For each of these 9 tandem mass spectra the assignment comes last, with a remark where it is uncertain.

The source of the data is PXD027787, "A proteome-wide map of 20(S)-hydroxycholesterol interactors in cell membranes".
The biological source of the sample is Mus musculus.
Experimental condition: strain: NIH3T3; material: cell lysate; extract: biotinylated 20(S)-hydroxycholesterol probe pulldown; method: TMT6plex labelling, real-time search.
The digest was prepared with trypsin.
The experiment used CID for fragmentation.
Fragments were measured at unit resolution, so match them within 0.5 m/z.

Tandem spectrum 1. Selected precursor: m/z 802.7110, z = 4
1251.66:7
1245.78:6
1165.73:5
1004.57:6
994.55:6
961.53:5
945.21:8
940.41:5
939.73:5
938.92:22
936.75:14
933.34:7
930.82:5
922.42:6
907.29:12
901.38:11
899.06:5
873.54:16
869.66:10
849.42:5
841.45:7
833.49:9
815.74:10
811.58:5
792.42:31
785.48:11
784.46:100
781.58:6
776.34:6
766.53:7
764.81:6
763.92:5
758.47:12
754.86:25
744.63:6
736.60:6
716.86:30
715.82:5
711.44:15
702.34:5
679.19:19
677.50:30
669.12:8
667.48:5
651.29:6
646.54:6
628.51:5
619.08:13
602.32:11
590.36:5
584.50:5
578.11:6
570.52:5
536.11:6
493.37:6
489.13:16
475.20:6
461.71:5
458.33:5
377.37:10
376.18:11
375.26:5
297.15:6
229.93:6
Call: [TMT6plex]-K[TMT6plex]IEFDSASGTYTLYLIIGDATLK[TMT6plex] at M+1
Reliability: 75%
Could also be: something unlisted (prob. 25%)
Peak labels: 489.13 y(2) or b(4)^2; 936.75 b(13)^2; 907.29 y(14)^2; 758.47 y(5)-18; 376.18 y(1); 833.49 y(6); 776.34 y(5); 590.36 y(3)

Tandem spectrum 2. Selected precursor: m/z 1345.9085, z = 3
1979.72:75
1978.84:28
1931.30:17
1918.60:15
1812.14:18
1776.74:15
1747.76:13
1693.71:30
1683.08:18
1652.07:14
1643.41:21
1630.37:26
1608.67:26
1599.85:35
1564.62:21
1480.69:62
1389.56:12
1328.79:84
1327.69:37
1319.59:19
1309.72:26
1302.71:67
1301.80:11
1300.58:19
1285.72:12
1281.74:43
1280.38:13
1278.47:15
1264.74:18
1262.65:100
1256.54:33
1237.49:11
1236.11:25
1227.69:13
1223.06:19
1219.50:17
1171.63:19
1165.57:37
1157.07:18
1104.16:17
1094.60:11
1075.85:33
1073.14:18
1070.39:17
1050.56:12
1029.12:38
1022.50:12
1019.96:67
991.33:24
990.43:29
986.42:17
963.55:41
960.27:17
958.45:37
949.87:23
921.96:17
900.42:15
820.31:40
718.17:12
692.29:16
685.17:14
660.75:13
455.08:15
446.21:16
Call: [TMT6plex]-SEASESPC[Carbamidomethyl]LEC[Carbamidomethyl]PEHTLPSTEGATSC[Carbamidomethyl]QC[Carbamidomethyl]EEGYFR at M+1
Reliability: 90%
Modifications: a TMT 6/10/11-plex tag on the N-terminus, carbamidomethylation on C8, carbamidomethylation on C11, carbamidomethylation on C25 and carbamidomethylation on C27
Molecular formula: C162[13C]4H253N44[15N]O64S4
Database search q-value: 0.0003
Peak labels: 1019.96 b(16)-18^2; 820.31 b(6); 1029.12 b(16)^2; 1165.57 y(20)^2; 1693.71 y(14); 1978.84 y(17); 1236.11 b(20)^2; 1564.62 y(13); 1300.58 b(22)^2; 1319.59 b(10); 1171.63 b(19)^2; 1264.74 b(21)^2; 1683.08 b(28)^2; 921.96 b(14)^2; 960.27 y(7); 1070.39 y(8)-18; 446.21 b(2); 1776.74 y(15)-18; 1278.47 y(22)^2; 1652.07 y(28)^2

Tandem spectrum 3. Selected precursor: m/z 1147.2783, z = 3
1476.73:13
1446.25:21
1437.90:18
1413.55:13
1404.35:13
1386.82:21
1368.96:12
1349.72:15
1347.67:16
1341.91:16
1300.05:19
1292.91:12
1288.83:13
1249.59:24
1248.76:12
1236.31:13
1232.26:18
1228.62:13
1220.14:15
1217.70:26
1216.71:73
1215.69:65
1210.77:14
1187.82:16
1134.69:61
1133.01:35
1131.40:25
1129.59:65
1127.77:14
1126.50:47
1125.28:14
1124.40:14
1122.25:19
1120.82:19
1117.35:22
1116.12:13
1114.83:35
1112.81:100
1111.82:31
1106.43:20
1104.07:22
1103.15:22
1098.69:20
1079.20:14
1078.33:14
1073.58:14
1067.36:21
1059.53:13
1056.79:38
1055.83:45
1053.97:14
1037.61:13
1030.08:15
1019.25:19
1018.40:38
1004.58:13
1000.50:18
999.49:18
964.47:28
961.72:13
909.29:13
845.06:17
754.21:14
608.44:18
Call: [TMT6plex]-NGDGVVDIGELQQGLQSLGIPLGQDAEEK[TMT6plex] at M+2
Reliability: 30%
Could also be: [TMT6plex]-N[Deamidated]GDGVVDIGELQQGLQSLGIPLGQDAEEK[TMT6plex] at M+1 (prob. 10%); something unlisted (prob. 60%)
Peak labels for the leading candidate: 1215.69 y(9); 1055.83 b(19)^2; 1111.82 b(20)^2; 999.49 b(8); 608.44 y(9)^2; 1220.14 y(21)^2; 961.72 b(17)-18^2

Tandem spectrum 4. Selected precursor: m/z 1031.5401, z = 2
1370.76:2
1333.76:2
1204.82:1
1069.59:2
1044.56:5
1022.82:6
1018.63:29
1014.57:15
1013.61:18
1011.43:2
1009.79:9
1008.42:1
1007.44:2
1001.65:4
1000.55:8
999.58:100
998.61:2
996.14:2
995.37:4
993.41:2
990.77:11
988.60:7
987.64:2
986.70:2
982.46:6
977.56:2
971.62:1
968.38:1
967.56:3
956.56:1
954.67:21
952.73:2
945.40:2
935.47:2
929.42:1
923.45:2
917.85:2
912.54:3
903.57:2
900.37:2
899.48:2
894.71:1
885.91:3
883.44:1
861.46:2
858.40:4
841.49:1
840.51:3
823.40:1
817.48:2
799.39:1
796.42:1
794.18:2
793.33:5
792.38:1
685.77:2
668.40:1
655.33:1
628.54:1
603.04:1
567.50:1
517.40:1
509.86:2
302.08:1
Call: NLLTGETEADPEM[Oxidation]IK[TMT6plex]R
Reliability: 99%
Modifications: oxidation on M13 and a TMT 6/10/11-plex tag on K15
Molecular formula: C84[13C]4H149N22[15N]O31S
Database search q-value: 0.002
Peak labels: 1018.63 y(6); 1044.56 b(10); 858.40 b(8); 912.54 b(9)-17; 840.51 b(8)-18; 861.46 y(13)^2

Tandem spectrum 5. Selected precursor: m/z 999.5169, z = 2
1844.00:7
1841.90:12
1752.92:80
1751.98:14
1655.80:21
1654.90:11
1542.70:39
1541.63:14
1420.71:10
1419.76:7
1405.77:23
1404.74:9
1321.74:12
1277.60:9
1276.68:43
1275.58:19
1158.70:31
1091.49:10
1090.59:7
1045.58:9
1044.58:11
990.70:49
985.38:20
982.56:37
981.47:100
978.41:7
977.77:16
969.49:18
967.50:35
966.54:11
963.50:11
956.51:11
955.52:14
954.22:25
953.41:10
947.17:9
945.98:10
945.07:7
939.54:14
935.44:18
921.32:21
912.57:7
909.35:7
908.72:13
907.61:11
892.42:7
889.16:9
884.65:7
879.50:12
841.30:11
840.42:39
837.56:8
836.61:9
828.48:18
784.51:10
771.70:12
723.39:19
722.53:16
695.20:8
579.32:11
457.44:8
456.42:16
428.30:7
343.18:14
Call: [TMT6plex]-LIHEGGAHIYVC[Carbamidomethyl]GDAR at M+1
Reliability: 99%
Modifications: a TMT 6/10/11-plex tag on the N-terminus and carbamidomethylation on C12
Molecular formula: C84[13C]4H138N25[15N]O25S
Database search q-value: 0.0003
Peak labels: 840.42 y(7); 1275.58 y(12); 935.44 y(8)-18; 456.42 b(2); 722.53 b(4); 343.18 y(3)-18 or b(1); 1751.98 b(14); 1541.63 y(14); 879.50 a(7); 771.70 y(14)^2; 907.61 b(7); 1654.90 y(15); 1044.58 b(8); 841.30 y(7) 13C; 953.41 y(8); 836.61 b(6); 1404.74 y(13); 1045.58 b(8) 13C; 1090.59 y(9); 1419.76 b(11); 428.30 a(2)

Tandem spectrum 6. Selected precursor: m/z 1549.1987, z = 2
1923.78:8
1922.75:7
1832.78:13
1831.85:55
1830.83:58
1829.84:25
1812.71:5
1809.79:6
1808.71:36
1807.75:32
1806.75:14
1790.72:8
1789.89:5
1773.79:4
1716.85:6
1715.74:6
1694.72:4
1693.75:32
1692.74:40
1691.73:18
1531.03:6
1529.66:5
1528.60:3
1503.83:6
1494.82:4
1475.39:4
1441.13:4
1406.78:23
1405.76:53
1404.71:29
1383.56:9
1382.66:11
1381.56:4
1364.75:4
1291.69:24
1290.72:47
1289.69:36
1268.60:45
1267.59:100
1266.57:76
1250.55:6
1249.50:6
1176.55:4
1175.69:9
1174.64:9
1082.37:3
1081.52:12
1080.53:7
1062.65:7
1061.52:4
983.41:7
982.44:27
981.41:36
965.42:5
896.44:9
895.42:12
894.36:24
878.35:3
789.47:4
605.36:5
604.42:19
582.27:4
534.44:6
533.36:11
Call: [TMT6plex]-VGFAPSSWIDDYFDWVSPQSSC[Carbamidomethyl]C[Carbamidomethyl]R at M+2
Reliability: 90%
Could also be: [TMT6plex]-VGFAPSSWIDDYFDWVSPQ[Deamidated]SSC[Carbamidomethyl]C[Carbamidomethyl]R at M+1 (prob. 10%)
Modifications: a TMT 6/10/11-plex tag on the N-terminus, carbamidomethylation on C22 and carbamidomethylation on C23
Molecular formula: C136[13C]4H196N33[15N]O42S2
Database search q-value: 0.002
Peak labels for the leading candidate: 1266.57 y(10); 981.41 y(8); 1289.69 b(10); 1404.71 b(11); 982.44 y(8) 13C; 1829.84 b(14); 894.36 y(7); 604.42 b(4); 1691.73 y(13); 1806.75 y(14); 895.42 y(7) 13C; 533.36 b(3); 1174.64 b(9); 1080.53 y(9); 1249.50 y(10)-17; 605.36 b(4) 13C; 1061.52 b(8); 1381.56 y(11); 582.27 y(4); 1528.60 y(12)

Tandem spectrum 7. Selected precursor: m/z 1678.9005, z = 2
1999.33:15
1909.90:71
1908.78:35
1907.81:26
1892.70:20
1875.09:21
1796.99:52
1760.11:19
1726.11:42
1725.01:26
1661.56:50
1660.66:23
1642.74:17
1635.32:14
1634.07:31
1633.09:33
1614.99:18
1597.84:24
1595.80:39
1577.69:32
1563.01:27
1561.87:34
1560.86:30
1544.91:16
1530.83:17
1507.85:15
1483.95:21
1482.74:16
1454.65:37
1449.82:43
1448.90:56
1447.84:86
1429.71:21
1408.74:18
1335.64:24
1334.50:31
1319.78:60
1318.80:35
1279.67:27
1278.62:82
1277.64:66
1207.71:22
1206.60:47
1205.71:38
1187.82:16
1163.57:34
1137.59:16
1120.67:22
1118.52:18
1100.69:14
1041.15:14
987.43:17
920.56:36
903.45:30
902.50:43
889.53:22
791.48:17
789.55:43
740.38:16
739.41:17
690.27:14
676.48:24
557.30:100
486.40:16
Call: [TMT6plex]-LVDISYGGENGFNQAIELSTEVLSNVK[TMT6plex] at M+2
Reliability: 90%
Could also be: [TMT6plex]-LVDISYGGEN[Deamidated]GFNQAIELSTEVLSNVK[TMT6plex] at M+1 (prob. 10%)
Modifications: a TMT 6/10/11-plex tag on the N-terminus and a TMT 6/10/11-plex tag on K27
Molecular formula: C143[13C]8H242N34[15N]2O49
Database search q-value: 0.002
Peak labels for the leading candidate: 557.30 b(3); 1447.84 y(11); 1277.64 b(10); 1448.90 y(11) 13C; 789.55 y(5); 902.50 b(6)-18; 1595.80 b(13); 1205.71 y(9); 920.56 b(6); 1318.80 y(10); 1163.57 b(9); 1561.87 y(12) 13C; 1560.86 y(12); 903.45 b(6)-18 13C; 676.48 y(4); 1760.11 y(14); 1614.99 y(13)-17; 739.41 b(5)-18; 1100.69 y(8)-18

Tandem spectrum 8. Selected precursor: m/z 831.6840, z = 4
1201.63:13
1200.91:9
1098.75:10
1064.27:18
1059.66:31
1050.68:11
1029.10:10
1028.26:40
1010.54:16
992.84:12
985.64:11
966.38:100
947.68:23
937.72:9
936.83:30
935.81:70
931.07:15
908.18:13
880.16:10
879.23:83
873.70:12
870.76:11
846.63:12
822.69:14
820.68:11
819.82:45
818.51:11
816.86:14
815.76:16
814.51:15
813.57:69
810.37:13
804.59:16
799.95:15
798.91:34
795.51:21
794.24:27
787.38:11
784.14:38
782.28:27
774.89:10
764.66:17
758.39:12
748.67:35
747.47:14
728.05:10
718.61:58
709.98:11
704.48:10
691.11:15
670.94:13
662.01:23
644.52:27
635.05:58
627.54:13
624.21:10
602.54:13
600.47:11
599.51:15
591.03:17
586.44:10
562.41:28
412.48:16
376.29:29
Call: [TMT6plex]-FYIQGGDWGSLIC[Carbamidomethyl]TNIAQM[Oxidation]VPNHVK[TMT6plex] at M+1
Reliability: 95%
Modifications: a TMT 6/10/11-plex tag on the N-terminus, carbamidomethylation on C13, oxidation on M19 and a TMT 6/10/11-plex tag on K25
Molecular formula: C144[13C]8H234N36[15N]2O41S2
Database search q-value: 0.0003
Peak labels: 879.23 y(13)^2; 935.81 y(14)^2; 635.05 y(9)^2; 1028.26 b(16)^2; 784.14 b(12)^2; 748.67 y(11)^2; 798.91 y(12)^2; 376.29 y(1); 1064.27 y(17)^2; 412.48 y(5)^2; 1010.54 b(7); 709.98 y(17)^3; 624.21 y(14)^3

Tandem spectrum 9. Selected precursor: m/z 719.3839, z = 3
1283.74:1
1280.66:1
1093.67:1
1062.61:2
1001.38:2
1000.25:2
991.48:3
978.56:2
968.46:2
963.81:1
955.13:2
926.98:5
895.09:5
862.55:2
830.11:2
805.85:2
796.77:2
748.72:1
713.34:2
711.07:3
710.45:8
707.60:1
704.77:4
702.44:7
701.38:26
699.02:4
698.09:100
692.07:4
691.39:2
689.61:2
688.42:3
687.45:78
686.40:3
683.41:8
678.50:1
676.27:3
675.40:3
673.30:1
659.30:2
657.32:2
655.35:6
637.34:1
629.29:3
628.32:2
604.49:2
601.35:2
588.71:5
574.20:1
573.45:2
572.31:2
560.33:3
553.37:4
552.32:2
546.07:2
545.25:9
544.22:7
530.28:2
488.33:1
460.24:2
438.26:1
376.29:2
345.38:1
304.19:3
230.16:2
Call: [TMT6plex]-GSGGGQGSTNYGK[TMT6plex]SQRR at M+1
Reliability: 75%
Could also be: something unlisted (prob. 25%)
Peak labels: 545.25 b(5); 655.35 b(6)-18; 230.16 y(3)^2; 546.07 b(5) 13C